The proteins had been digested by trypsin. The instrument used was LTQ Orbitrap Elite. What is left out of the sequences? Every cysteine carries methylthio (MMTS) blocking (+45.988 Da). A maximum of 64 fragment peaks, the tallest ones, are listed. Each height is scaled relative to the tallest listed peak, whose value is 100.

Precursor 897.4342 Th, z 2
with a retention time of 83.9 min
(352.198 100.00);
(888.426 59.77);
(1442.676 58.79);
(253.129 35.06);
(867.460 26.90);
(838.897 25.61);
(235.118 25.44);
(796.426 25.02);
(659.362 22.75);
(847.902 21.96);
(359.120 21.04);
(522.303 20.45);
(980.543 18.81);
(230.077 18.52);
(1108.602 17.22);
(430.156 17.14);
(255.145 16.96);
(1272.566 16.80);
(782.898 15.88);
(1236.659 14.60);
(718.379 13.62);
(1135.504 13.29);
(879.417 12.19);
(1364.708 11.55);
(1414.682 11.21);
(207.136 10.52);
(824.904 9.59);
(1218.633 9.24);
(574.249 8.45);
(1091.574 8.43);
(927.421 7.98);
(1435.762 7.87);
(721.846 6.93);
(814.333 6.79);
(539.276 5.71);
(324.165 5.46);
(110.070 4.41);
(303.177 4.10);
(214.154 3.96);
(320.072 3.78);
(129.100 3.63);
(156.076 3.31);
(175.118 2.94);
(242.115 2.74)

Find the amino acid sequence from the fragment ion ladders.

The precursor at m/z 897.4342, charge 2+, has a neutral mass of 1792.854 Da.

The y ladder begins at 19.018 (water plus a proton) and is read from the C-terminus:
y2 255.145: +236.127 = possibly H + V
y3 352.198: +97.053 = P
y5 522.303: +170.105 = possibly A + V, or G + L/I
y6 659.362: +137.059 = H
y7 796.426: +137.064 = H
y8 867.460: +71.034 = A
y9 980.543: +113.083 = L/I
y10 1108.602: +128.059 = Q
y11 1236.659: +128.057 = Q
y12 1364.708: +128.049 = Q
y13 1435.762: +71.054 = A
Taking the last y ion from MH+ leaves 358.10 = residues left unassigned

Take a proton (1.007) as the start and read the b series from the N-terminus:
b2 230.077: +229.070 = possibly D + N
b3 359.120: +129.043 = E
b4 430.156: +71.036 = A
b(n) 814.333: +384.177 = residues left unassigned
b(n) 927.421: +113.088 = L/I
b(n) 1135.504: +208.083 = possibly A + H
b(n) 1272.566: +137.062 = H
b(n) 1442.676: +170.110 = possibly A + V, or G + L/I
MH+ minus water minus the last b ion: 333.17 = residues left unassigned

From these steps alone: [229.070]EAQQQLAHH[170.110]P[236.127]. I and L are not distinguished.

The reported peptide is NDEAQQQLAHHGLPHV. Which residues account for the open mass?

229.070: ND, 229.070 by calculation
170.110: GL, 170.106 by calculation
236.127: HV, 236.127 by calculation
The peptide's calculated mass is 1792.860 Da.

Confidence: high
Annotated peaks: 255.145 y2 +HV, 352.198 y3 +P, 522.303 y5 +GL, 659.362 y6 +H, 796.426 y7 +H, 867.460 y8 +A, 980.543 y9 +L, 1108.602 y10 +Q, 1236.659 y11 +Q, 1364.708 y12 +Q, 1435.762 y13 +A, 718.379 y13 2+, 782.898 y14 2+ +E, 230.077 b2 +ND, 359.120 b3 +E, 430.156 b4 +A, 814.333 b7 +QQQ, 927.421 b8 +L, 1135.504 b10 +AH, 1272.566 b11 +H, 1442.676 b13 +GL, 721.846 b13 2+, 838.897 b15 2+ +PH, 1091.574 y10-NH3, 1414.682 a13, 888.426 p-H2O 2+, 235.118 PH internal, 110.070 imm H